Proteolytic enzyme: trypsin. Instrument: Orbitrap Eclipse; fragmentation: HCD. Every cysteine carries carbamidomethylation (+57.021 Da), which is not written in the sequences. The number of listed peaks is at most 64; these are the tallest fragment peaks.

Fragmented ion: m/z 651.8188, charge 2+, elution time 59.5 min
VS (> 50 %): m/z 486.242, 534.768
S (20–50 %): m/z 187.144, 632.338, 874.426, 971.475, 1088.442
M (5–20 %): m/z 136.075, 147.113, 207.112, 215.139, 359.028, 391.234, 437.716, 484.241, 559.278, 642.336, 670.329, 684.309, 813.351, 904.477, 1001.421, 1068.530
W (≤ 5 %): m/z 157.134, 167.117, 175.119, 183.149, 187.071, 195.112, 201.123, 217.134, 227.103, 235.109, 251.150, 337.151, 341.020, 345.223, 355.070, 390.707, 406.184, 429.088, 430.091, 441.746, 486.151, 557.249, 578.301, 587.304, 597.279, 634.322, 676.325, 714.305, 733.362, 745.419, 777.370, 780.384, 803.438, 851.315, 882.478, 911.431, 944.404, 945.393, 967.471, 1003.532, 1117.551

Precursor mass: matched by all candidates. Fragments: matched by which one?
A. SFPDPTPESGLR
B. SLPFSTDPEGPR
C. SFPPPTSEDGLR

The answer is C, SFPPPTSEDGLR. b and y ions that find a matching peak: 7 for A, 2 for B and 11 for C.

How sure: almost certain
Peak identities:
167.117 internal-PP-CO
175.119 y1
195.112 internal-PP
207.112 a2
235.109 b2
345.223 y3
437.716 y8^2
486.242 y9^2
534.768 y10^2
676.325 y6
777.370 y7
874.426 y8
971.475 y9
1068.530 y10
Further peaks fit a co-eluting peptide: TLSGMESYCVR, charge 2, m/z 651.79; its peaks: b2 215.139, y4 597.279, y5 684.309, y6 813.351, y8 1001.421, y9 1088.442